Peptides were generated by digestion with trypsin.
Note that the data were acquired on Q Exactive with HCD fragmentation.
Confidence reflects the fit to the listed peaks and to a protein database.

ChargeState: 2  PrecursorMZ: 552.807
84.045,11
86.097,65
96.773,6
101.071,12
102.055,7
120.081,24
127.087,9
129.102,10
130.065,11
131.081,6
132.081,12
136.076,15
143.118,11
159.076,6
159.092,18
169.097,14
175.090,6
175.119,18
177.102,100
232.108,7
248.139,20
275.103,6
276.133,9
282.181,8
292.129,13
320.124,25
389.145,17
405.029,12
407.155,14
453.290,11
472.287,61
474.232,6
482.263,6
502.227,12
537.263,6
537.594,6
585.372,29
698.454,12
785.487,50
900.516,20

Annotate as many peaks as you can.
imm. L/I = 86.097, imm. F = 120.081, y1 = 175.119, a1 = 177.102, a2 = 292.129, b2 = 320.124, b3-H2O = 389.145, b3 = 407.155, y4 = 472.287, b4-H2O = 502.227, y5 = 585.372, y6 = 698.454, y7 = 785.487, y8 = 900.516

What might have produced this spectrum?
#1 [Carbamidomethyl]-FDSLLPSIR - 90%

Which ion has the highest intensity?
Peak m/z 177.102 -> a1: the first residue (F), charge 1+, minus CO.

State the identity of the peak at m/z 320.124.
m/z 320.124 is due to b2, that is, the first 2 residues (FD), charge 1+.

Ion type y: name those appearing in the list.
y1, y4, y5, y6, y7 and y8.